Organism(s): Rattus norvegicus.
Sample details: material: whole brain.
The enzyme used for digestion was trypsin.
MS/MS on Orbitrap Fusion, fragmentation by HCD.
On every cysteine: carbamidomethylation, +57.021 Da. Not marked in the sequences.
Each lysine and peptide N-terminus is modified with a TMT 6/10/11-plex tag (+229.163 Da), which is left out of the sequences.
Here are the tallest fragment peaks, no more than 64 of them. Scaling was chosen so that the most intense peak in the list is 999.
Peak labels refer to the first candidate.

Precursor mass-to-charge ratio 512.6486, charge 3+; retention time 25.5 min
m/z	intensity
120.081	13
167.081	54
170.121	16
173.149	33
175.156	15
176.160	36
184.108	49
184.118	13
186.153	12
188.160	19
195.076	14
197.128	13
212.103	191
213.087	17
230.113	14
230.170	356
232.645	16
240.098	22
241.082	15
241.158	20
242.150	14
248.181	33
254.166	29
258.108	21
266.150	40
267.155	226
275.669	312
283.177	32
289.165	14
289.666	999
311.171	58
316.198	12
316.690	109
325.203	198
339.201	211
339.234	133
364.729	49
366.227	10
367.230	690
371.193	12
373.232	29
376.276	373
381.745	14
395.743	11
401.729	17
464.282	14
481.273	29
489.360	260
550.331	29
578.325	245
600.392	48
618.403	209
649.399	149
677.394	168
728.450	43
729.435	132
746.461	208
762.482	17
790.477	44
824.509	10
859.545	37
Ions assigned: y1 +K at 376.276, y2 +L at 489.360, y3 +E at 618.403, y4 +Q at 746.461, y5 +I at 859.545, b1 +H at 367.230, b1²⁺ at 184.118, b2 +P at 464.282, b2²⁺ at 232.645, b3 +N at 578.325, b3²⁺ at 289.666, b4 +V at 677.394, b4²⁺ at 339.201, b5 +I at 790.477, b5²⁺ at 395.743, y3-H2O at 600.392, y4-H2O at 728.450, y4-NH3 at 729.435, y4-H2O²⁺ at 364.729, a1 at 339.234, a3 at 550.331, a4 at 649.399, a5 at 762.482, PN-CO internal at 184.108, PN internal at 212.103, QE-CO internal at 230.113, QE-H2O internal at 240.098, IQ internal at 242.150, QE internal at 258.108, PNV internal at 311.171, IQE internal at 371.193, cleaved tag at 230.170
Peptide: HPNVIQELK
How sure: 0.99
Other contenders: n/a
Chemical formula: C64[13C]8H120N16[15N]2O18
Monoisotopic mass: 1534.9237 Da
Precursor mass error: +0.2 ppm
Matched intensity: 78%
Backbone bonds with an ion: 8 of 8
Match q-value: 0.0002
Order taken from the database: none